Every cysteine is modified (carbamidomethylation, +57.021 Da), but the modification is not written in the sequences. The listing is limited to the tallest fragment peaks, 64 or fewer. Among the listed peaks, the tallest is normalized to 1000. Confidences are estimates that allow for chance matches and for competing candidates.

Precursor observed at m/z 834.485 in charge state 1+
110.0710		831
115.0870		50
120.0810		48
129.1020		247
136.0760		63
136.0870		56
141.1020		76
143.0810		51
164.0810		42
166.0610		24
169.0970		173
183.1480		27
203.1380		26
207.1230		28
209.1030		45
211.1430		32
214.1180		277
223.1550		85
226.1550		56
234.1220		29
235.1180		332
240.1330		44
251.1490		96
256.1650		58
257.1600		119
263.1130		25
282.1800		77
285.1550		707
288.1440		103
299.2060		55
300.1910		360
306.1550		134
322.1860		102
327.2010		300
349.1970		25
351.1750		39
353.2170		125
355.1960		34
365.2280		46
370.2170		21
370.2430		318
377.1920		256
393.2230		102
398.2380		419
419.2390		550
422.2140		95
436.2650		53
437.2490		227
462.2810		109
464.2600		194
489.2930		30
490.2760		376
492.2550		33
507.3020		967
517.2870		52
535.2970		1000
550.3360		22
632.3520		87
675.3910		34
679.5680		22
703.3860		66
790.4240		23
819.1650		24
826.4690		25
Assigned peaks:
110.0710,immonium H
115.0870,a2
141.1020,int. PA-CO
143.0810,b2
169.0970,int. PA
203.1380,y2
207.1230,int. HP-CO
214.1180,b3
223.1550,int. LH-CO
235.1180,int. HP
251.1490,int. LH
256.1650,int. AAL
257.1600,a4
282.1800,y3-H2O
285.1550,b4
300.1910,y3
306.1550,int. HPA
322.1860,int. ALH
327.2010,int. AAAL
370.2430,a5
393.2230,int. AALH
398.2380,b5
419.2390,y4-H2O
437.2490,y4
507.3020,a6
517.2870,b6-H2O
535.2970,b6
550.3360,y5
632.3520,b7
675.3910,a8
703.3860,b8
Peptide matches:
1. AAAALHPAL, 99%
Mods: none
Calculated monoisotopic mass: 833.4759 Da
Matched intensity: 76%
Bonds covered: 7 of 8
Residues whose order the peaks leave open: none

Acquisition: Was there a digestion step? No, the peptides were measured without protease treatment. MS instrument: Orbitrap Fusion Lumos.